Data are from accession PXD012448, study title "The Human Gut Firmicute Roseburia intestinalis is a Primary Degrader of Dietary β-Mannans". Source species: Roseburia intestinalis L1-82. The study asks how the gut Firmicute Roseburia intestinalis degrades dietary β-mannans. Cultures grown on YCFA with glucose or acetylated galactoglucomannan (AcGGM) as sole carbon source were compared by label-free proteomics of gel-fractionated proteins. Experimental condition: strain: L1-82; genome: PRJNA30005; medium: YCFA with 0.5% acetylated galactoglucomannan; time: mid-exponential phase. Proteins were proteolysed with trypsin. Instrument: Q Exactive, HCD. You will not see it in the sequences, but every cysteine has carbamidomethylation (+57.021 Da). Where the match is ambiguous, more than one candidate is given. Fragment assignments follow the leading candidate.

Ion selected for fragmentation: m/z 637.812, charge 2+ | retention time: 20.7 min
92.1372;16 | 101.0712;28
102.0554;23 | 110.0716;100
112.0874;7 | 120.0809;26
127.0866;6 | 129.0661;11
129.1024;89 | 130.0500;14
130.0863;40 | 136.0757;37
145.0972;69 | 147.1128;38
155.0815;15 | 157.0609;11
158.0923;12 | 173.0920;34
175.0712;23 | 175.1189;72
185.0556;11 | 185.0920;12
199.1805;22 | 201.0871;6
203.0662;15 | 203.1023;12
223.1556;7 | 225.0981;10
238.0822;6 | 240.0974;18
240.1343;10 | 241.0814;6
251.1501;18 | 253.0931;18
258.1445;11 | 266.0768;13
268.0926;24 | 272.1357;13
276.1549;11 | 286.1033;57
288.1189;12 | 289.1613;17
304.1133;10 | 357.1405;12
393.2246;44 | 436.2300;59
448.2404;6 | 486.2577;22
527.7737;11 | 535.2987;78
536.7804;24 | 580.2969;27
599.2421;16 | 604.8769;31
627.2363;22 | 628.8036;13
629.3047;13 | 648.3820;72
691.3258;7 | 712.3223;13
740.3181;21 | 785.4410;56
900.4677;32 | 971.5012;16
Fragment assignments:
y1 +R 175.1189
y2 +N 289.1613
y3 +F 436.2300
y4 +V 535.2987
y5 +L 648.3820
y6 +H 785.4410
y6^2+ 393.2246
y7 +D 900.4677
y8 +A 971.5012
y8^2+ 486.2577
y9^2+ +T 536.7804
y10^2+ +S 580.2969
b2 +DS 203.0662
b3 +T 304.1133
b6 +ADH 627.2363
b7 +L 740.3181
y1-17 158.0923
y2-17 272.1357
y9-18^2+ 527.7737
b2-18 185.0556
b3-18 286.1033
b4-18 357.1405
a2 175.0712
a6 599.2421
a7 712.3223
parent-18^2+ 628.8036
internal TA-28 145.0972
internal TA-18 155.0815
internal TA 173.0920
internal HL-28 223.1556
internal DH-28 225.0981
internal HL 251.1501
internal DH 253.0931
internal TAD 288.1189
imm(H) 110.0716
imm(R-17) 112.0874
imm(F) 120.0809
parent-18^2+ M+1 629.3047
Possible sequences:
  DSTADHLVFNR (99%)
Calculated monoisotopic mass: 1273.6051 Da
Explained intensity: 68%
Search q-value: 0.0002
From protein: Glutamine--tRNA ligase (glnS, C7GGI6)
Residues: 539-549
Species: Roseburia intestinalis
Precursor neutral mass: 1273.609 Da